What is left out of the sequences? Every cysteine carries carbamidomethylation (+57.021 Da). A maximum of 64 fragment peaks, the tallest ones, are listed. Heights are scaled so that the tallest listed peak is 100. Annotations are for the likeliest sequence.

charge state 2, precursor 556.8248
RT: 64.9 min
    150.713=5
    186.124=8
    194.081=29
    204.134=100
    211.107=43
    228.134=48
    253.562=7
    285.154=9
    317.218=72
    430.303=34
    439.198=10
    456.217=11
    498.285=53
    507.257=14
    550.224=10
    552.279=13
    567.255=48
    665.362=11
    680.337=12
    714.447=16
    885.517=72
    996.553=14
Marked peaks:
204.134 → y2 +GK
317.218 → y3 +I
430.303 → y4 +L
714.447 → y7 +GNL
885.517 → y9 +GN
228.134 → b2 +VQ
285.154 → b3 +G
456.217 → b5 +NG
186.124 → y2-H2O
996.553 → y10-NH3
211.107 → b2-NH3
439.198 → b5-NH3
Best hit: VQGNGNLLIGK
Match confidence: 0.99
Alternative assignments: none close
Modifications: none; Chemical formula: C48H85N15O15; Calculated mass: 1111.6350 Da; Mass error: +0.1 ppm; Cleavages seen: 7 of 10; Observed mass: 1111.635 Da; Order taken from the database: V1-Q2, N6-L7, G10-K11

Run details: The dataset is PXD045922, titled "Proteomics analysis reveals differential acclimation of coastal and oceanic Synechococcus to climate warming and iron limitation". Experimental condition: organism: Synechococcus sp; material: cells; medium: Aquil synthetic seawater. Digestion: trypsin. The measurements were made on Q Exactive.